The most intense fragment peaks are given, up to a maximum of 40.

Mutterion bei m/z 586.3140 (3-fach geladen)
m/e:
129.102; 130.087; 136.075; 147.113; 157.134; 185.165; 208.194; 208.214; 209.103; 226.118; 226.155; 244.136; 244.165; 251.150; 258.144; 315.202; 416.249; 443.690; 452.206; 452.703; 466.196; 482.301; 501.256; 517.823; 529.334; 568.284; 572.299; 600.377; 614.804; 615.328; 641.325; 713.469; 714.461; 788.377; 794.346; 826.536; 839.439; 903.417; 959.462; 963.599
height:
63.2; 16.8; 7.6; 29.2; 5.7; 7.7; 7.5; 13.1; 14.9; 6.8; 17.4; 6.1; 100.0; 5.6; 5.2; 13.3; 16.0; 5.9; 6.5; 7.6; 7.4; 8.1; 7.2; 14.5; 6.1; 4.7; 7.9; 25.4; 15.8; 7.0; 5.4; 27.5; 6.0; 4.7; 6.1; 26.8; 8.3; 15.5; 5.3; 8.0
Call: KDKEAC(+47.98)AHLLAITAPK (confidence 90%)
Mods: trioxidation on C6
Formula: C75H129N21O25S
Bonds covered: 11 of 15
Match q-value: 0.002
Species: Homo sapiens
Assigned peaks: 147.113 = y1; 244.165 = y2; 315.202 = y3; 416.249 = y4; 529.334 = y5; 600.377 = y6; 713.469 = y7; 826.536 = y8; 963.599 = y9; 482.301 = y9^2; 517.823 = y10^2; 572.299 = b5; 794.346 = b7; 466.196 = b8^2; 614.804 = b11^2; 129.102 = y1-H2O; 130.087 = y1-NH3; 226.155 = y2-H2O; 226.118 = b2-H2O; 209.103 = internal AH; 251.150 = internal HL; 258.144 = internal KE

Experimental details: The biological source of the sample is Homo sapiens. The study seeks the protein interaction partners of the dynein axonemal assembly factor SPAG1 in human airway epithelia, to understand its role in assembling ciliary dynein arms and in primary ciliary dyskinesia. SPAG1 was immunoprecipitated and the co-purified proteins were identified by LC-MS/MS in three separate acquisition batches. Cleavage enzyme: trypsin. The peptide ions were fragmented by HCD; the mass spectrometer was Q Exactive HF.